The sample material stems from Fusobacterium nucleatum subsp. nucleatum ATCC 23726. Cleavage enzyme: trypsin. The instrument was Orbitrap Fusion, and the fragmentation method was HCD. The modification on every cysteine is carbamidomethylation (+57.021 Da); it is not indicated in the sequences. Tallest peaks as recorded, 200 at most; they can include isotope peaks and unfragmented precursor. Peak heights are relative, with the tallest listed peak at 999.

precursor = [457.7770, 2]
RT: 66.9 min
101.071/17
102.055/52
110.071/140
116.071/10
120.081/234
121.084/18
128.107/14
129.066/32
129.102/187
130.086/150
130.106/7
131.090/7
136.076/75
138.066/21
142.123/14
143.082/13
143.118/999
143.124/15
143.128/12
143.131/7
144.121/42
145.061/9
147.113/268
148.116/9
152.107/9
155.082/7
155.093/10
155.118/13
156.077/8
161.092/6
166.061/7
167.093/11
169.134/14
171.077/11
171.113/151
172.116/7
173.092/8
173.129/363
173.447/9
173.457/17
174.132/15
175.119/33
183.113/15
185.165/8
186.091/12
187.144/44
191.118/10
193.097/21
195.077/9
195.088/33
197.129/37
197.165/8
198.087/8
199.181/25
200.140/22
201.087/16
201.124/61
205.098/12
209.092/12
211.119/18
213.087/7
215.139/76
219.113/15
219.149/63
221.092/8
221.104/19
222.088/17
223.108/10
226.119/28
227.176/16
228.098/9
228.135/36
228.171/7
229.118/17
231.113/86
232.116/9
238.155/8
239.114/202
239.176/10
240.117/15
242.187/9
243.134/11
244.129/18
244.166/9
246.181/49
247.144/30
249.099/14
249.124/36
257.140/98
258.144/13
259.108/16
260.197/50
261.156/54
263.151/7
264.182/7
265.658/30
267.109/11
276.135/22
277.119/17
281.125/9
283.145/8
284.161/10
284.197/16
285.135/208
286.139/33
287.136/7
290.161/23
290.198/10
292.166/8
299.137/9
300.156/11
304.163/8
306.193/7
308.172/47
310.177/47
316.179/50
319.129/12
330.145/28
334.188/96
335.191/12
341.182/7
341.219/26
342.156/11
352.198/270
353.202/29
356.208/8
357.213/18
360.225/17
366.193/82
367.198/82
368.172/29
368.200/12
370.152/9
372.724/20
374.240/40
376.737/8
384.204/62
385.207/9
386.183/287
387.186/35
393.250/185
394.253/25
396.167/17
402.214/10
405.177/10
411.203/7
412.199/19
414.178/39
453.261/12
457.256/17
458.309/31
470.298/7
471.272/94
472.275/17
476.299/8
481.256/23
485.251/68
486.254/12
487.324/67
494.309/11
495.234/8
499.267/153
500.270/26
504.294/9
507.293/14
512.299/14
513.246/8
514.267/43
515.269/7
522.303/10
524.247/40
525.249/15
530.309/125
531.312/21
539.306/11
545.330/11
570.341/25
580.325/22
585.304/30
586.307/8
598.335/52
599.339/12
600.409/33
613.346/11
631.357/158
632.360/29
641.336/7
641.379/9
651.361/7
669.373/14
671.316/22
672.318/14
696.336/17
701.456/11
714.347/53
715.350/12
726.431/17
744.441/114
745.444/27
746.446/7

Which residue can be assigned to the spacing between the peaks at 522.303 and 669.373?
A gap of 147.070 fits phenylalanine (F), residue mass 147.068.

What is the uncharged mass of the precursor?
Evaluating 2 × (m/z − 1.00728) gives 913.539 Da.

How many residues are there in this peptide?
Its length is 8 residues.

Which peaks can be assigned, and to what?
ion	m/z
y1	147.113
y2	246.181
y3	393.250
y4	530.309
y4(2+)	265.658
y5	631.357
y5(2+)	316.179
y6	744.441
y6(2+)	372.724
b2	171.113
b3	284.197
b5	522.303
b6	669.373
y1-18	129.102
y1-17	130.086
y2-18	228.171
y4-18	512.299
y5-18	613.346
y6-18	726.431
b5-18	504.294
b6-18	651.361
a2	143.118
a5	494.309
a6	641.379
int. LTH-18	334.188
int. LTH	352.198
int. THF-18	368.172
int. HFV	384.204
int. THF	386.183
int. THFV	485.251
int. LTHF	499.267
H immonium	110.071
F immonium	120.081
F immonium iso1	121.084
y1-18 iso1	130.106
y1-17 iso1	131.090
y1 iso1	148.116
b2 iso1	172.116
int. LTH-18 iso1	335.191
int. LTH iso1	353.202
int. HFV iso1	385.207
int. THF iso1	387.186
y3 iso1	394.253
int. THFV iso1	486.254
int. LTHF iso1	500.270
y4 iso1	531.312
y5 iso1	632.360
y6 iso1	745.444
y6 iso2	746.446

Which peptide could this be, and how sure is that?
GILTHFVK
Posterior probability: 99%

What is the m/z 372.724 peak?
The identity of the m/z 372.724 peak is y6(2+): the last 6 residues (LTHFVK), charge 2+.

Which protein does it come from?
Phenylalanine--tRNA ligase alpha subunit (pheS, Q8RHB4), residues 226 to 233.

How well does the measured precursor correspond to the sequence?
The m/z calculates to 457.7765, so the error is +1.0 ppm.